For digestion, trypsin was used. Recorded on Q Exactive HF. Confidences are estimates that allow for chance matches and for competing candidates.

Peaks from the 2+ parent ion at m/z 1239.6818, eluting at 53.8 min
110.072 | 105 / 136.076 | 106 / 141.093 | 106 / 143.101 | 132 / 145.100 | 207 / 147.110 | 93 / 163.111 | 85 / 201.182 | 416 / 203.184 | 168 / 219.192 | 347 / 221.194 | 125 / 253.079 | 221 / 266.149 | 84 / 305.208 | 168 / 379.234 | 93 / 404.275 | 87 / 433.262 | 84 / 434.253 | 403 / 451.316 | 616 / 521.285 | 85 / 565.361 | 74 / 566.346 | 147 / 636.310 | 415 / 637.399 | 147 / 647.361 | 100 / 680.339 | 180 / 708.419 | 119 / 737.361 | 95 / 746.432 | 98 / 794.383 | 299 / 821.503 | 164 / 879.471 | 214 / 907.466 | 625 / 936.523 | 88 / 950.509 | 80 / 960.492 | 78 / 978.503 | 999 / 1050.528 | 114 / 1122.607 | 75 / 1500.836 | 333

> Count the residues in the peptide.
The peptide is 18 residues long.

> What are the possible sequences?
(+304.21)-ESDTGLAPPALWDLAADK(+304.21) (probable)

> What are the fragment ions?
266.149 -> internal APP; 379.234 -> internal LAPP; 434.253 -> b1; 451.316 -> y1; 521.285 -> b2; 566.346 -> y2; 636.310 -> b3; 680.339 -> internal PPALWD; 708.419 -> y4; 737.361 -> b4; 794.383 -> b5; 821.503 -> y5; 879.471 -> a6; 907.466 -> b6; 936.523 -> y6; 950.509 -> a7; 960.492 -> b7-H2O; 978.503 -> b7; 1122.607 -> y7; 1500.836 -> y11